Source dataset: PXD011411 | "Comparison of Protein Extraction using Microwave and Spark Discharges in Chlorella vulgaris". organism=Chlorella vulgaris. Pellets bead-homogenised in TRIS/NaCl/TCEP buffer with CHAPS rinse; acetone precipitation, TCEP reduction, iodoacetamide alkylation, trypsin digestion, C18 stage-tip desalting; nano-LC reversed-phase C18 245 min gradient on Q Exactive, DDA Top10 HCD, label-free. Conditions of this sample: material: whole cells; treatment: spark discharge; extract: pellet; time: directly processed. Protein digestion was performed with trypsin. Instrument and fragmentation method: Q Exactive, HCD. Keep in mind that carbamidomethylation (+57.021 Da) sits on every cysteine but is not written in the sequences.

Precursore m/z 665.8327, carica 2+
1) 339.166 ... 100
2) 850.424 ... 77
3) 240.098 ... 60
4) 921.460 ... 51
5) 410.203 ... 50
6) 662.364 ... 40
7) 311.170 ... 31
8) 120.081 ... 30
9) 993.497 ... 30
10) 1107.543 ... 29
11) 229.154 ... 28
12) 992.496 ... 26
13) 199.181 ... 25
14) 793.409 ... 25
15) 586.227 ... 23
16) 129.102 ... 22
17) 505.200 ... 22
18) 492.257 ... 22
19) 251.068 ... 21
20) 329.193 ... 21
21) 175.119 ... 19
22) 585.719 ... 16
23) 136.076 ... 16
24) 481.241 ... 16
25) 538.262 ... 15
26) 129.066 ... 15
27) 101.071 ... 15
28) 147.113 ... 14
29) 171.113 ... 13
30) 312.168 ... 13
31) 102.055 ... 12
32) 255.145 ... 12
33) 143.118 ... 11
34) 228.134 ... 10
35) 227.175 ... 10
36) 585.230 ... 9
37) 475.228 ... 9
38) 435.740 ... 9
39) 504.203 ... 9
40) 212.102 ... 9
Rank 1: (pyro)-QQVAAGMGIYGPR, probability 0.99
Mods: cyclisation to pyroglutamate on the N-terminus | Error: +0.7 ppm | Observed mass: 1329.651 Da
Fragment ions:
m/z 101.071: Imm-Q
m/z 129.066: AG internal
m/z 136.076: Imm-Y
m/z 143.118: VA-CO internal
m/z 171.113: VA internal
m/z 175.119: y1
m/z 212.102: a2
m/z 228.134: QV internal
m/z 240.098: b2
m/z 255.145: y2-NH3
m/z 311.170: a3
m/z 312.168: y3-NH3
m/z 329.193: y3
m/z 339.166: b3
m/z 410.203: b4
m/z 475.228: y4-NH3
m/z 481.241: b5
m/z 492.257: y4
m/z 538.262: b6
m/z 662.364: y6
m/z 793.409: y7
m/z 850.424: y8
m/z 921.460: y9
m/z 992.496: y10
m/z 993.497: y10 M+1